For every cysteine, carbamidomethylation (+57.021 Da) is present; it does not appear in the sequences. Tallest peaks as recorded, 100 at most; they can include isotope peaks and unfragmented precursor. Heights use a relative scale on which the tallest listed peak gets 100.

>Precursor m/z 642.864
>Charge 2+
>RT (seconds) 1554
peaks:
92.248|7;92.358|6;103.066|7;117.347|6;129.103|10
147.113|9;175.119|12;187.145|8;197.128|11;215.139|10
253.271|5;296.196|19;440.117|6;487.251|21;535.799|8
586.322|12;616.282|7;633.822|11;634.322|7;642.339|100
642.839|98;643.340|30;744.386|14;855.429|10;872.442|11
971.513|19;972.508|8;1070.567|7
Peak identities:
* 147.113 = y(1)
* 487.251 = y(4)
* 616.282 = y(5)
* 744.386 = y(6)
* 872.442 = y(7)
* 971.513 = y(8)
* 1070.567 = y(9)
* 535.799 = y(9)(2+)
* 586.322 = y(10)(2+)
* 215.139 = b(2)
* 129.103 = y(1)-H2O
* 855.429 = y(7)-NH3
* 197.128 = b(2)-H2O
* 296.196 = b(3)-H2O
* 187.145 = a(2)
* 972.508 = y(8) isotope
Top candidate: LTVVQKEPNEK
Assignment confidence: 99%
PTMs: none
Elemental formula: C56H97N15O19
Share of listed intensity explained: 38%
Backbone bonds with an ion: 8 of 10
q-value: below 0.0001
Precursor neutral mass: 1283.713 Da
Order taken from the database: P8-E10

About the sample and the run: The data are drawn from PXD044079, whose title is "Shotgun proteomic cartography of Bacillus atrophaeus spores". In terms of species, the sample is from Bacillus atrophaeus ATCC 9372. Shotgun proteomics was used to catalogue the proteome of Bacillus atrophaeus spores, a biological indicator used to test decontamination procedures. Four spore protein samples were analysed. Sample details: strain: ATCC 9372; material: spores; extract: SDS-PAGE single band, trypsin digest. Proteins were digested with trypsin. Measurements were performed with Q Exactive HF as the instrument.